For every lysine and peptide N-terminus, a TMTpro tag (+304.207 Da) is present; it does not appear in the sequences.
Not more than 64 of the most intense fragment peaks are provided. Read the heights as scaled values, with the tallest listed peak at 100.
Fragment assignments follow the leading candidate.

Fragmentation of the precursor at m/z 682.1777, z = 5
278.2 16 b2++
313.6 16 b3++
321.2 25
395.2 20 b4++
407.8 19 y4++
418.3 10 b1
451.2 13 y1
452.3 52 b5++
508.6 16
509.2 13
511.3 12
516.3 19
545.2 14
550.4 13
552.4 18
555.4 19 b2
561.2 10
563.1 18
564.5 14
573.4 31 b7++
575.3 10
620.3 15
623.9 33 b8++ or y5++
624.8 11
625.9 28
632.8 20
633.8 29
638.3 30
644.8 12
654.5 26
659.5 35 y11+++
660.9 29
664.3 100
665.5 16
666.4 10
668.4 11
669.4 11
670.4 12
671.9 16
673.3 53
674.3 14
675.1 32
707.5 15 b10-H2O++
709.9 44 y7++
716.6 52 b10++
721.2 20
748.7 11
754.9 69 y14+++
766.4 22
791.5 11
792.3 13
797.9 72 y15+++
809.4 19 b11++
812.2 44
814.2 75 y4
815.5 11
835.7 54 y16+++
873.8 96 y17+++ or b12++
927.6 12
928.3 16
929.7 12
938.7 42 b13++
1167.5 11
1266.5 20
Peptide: IHAYNLETNAWEEIATKPHEK (0.99)
Mods: only the fixed ones
Source protein: Kelch domain-containing protein 10 (Klhdc10, Q6PAR0)
Location: 286-306
Protein's organism: Mus musculus
Precursor neutral mass: 3405.852 Da

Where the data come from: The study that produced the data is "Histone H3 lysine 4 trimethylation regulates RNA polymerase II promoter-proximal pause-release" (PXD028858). Organism(s): Mus musculus. Recorded for this sample: strain: E14 embryonic stem cells, DPY30-mAID; material: cells; extract: immunoprecipitate; mixed conditions: vehicle (DMSO) 0 h and auxin 8 h; anti-RNA polymerase II and IgG control pull-downs. enzyme=trypsin. Note that the data were acquired on Orbitrap Fusion Lumos with CID fragmentation. Low-resolution MS/MS; allow 0.5 m/z on fragment masses.